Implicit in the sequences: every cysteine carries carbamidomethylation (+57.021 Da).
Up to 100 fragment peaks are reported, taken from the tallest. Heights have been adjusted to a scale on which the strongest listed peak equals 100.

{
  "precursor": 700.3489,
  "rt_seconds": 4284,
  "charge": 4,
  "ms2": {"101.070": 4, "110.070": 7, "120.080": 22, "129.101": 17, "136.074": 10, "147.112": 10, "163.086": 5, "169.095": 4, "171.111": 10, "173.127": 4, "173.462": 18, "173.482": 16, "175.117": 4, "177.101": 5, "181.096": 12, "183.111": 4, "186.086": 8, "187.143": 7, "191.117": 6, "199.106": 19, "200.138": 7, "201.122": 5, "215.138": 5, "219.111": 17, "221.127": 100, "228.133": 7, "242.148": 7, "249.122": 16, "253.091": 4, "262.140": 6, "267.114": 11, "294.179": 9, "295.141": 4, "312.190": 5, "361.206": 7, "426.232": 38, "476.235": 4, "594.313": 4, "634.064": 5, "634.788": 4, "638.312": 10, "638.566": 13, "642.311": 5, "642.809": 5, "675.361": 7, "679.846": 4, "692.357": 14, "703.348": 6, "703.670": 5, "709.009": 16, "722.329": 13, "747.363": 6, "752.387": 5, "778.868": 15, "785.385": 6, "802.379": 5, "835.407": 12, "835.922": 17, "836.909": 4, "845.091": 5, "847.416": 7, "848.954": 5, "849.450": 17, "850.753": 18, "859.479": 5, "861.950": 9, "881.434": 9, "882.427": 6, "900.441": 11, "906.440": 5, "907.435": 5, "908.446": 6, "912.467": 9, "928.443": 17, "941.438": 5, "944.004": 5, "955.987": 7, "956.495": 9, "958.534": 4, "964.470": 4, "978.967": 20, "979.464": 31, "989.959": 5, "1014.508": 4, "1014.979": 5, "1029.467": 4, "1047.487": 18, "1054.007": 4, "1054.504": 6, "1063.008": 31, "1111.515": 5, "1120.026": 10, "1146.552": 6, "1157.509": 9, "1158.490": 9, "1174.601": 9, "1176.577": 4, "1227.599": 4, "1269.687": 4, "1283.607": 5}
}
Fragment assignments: y_1 +K 147.112, y_2 +D 262.140, y_3 +V 361.206, y_4 +D 476.235, y_6 +KA 675.361, y_8 +GD 847.416, y_10 +AE 1047.487, y_11 +V 1146.552, y_12 +H 1283.607, y_12^2 642.311, y_13^2 +C 722.329, y_14^2 +I 778.868, y_15^2 +I 835.407, y_17^2 +GE 928.443, y_18^2 +T 978.967, y_20^2 +PA 1063.008, y_20^3 709.009, y_21^2 +N 1120.026, y_22^2 +I 1176.577, y_24^3 +PT 850.753, y_24^4 638.312, b_2 +TF 249.122, y_1-H2O 129.101, y_10-H2O 1029.467, y_20-NH3^2 1054.504, y_21-NH3^2 1111.515, b_20-NH3^2 1054.007, a_2 221.127, PA internal 169.095, VA internal 171.111, PT-H2O internal 181.096, TI-CO internal 187.143, PT internal 199.106, KA internal 200.138, TI internal 215.138, IN internal 228.133, PTI-H2O internal 294.179, PTI internal 312.190, PTIN internal 426.232, Imm-H 110.070, Imm-F 120.080, y_24^4 13C 638.566, y_12^2 13C 642.809, y_18^2 13C 979.464
Suggested sequence: TFPTINPATGEIICHVAEGDKADVDK
Reliability: secure
PTMs: only the fixed ones
Calculated monoisotopic mass: 2797.3593 Da
Share of listed intensity explained: 60%
Bonds covered: 18 of 25
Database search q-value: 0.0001
Source protein: Aldehyde dehydrogenase, mitochondrial (H4Q32_002220, A0ABQ8MNG5)
Protein positions: 52-77
Taxon: Labeo rohita

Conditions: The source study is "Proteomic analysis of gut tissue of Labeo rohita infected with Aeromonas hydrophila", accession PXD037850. Taxon: Labeo rohita. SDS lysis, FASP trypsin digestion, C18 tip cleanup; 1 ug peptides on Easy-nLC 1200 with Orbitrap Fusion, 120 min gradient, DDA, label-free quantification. Experimental condition: material: intestine tissue; treatment: vehicle (PBS injection); time: 48 hours post infection. The proteins were cleaved with trypsin. Mass spectrometer Orbitrap Fusion, fragmentation HCD.